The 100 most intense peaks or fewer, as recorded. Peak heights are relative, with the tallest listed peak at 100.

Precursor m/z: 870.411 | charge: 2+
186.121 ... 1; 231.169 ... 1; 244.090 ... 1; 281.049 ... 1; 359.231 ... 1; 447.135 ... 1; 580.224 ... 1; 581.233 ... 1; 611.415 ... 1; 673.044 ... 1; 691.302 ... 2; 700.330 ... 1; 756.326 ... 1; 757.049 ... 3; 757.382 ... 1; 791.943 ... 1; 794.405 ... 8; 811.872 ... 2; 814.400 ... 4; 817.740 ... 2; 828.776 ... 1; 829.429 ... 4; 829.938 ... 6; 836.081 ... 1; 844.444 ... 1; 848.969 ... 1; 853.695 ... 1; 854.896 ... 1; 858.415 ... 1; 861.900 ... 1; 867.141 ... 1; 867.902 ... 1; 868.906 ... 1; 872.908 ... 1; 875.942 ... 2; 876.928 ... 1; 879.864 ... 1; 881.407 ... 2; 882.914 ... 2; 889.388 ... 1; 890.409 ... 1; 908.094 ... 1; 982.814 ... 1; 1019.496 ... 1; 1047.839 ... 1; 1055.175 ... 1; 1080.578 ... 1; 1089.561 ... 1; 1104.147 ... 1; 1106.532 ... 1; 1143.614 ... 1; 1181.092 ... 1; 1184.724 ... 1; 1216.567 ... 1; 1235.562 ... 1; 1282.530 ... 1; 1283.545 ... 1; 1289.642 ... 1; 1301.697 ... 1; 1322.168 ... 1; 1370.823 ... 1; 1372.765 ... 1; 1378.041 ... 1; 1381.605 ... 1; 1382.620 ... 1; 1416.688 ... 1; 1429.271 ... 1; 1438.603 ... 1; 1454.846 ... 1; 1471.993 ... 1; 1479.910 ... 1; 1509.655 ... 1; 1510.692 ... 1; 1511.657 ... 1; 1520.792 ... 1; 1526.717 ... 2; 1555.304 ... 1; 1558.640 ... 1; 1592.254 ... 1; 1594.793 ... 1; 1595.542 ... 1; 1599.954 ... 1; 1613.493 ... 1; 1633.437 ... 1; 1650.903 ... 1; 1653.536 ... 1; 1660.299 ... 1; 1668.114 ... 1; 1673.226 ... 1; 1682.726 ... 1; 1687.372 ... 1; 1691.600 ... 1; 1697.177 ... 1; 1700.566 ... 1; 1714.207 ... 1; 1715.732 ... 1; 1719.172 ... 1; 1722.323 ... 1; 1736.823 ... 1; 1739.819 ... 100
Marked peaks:
  231.169 y2
  359.231 y3
  580.224 b5
  1282.530 b11
  1381.605 b12
  691.302 b12 2+
  1509.655 b13
  811.872 b14 2+
  861.900 p-NH3 2+
  1739.819 p
Call: TEEGYKVDMDNVQIV
Match confidence: fair
Alternative assignments: n/a

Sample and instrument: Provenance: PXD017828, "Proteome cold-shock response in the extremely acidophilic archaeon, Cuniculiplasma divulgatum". The analysed material came from Cuniculiplasma divulgatum. Cells bead-beaten in ammonium bicarbonate with protease inhibitors; RapiGest denaturation, DTT/iodoacetamide, overnight trypsin digestion; glycophosphorylase B standard spiked; nanoACQUITY UPLC with SYNAPT G2-Si label-free quantification. Proteolysis: trypsin.